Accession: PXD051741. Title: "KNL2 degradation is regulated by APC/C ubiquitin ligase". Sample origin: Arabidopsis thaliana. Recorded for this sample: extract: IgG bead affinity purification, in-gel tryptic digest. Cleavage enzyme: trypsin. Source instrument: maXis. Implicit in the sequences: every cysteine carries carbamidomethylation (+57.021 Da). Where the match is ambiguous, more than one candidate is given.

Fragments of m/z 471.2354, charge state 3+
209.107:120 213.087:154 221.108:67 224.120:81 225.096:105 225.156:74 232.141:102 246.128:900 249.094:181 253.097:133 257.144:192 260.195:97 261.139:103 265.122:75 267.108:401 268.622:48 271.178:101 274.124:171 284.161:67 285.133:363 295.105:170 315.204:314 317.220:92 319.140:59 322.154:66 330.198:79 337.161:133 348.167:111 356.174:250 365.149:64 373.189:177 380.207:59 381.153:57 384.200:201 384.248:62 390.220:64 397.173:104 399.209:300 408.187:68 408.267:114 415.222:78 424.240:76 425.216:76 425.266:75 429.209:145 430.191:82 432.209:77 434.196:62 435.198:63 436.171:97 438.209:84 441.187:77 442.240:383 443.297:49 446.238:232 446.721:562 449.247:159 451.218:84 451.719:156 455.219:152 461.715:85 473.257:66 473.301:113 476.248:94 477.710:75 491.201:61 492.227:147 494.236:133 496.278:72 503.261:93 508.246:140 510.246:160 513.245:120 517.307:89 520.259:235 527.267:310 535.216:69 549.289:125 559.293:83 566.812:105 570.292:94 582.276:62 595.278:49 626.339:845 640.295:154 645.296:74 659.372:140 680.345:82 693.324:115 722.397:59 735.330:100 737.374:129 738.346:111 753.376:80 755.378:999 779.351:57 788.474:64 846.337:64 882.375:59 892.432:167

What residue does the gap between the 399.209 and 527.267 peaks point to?
The match is glutamine (Q): gap 128.058, residue mass 128.059.

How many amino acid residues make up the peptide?
11 residues.

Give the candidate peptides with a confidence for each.
#1 CIVFHEVQHSR [very strong]

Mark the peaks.
y6 = 755.378, a2 = 246.128, y5 = 626.339, y7(2+) = 446.721, y4 = 527.267, y3 = 399.209, b4 = 520.259, VFH internal = 384.200, b3 = 373.189, b2 = 274.124, y7 = 892.432, y4-17 = 510.246, HEVQ internal = 494.236, VFHE internal = 513.245, y6-17 = 738.346, y7-17(2+) = 438.209

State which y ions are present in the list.
y3, y4, y5, y6 and y7.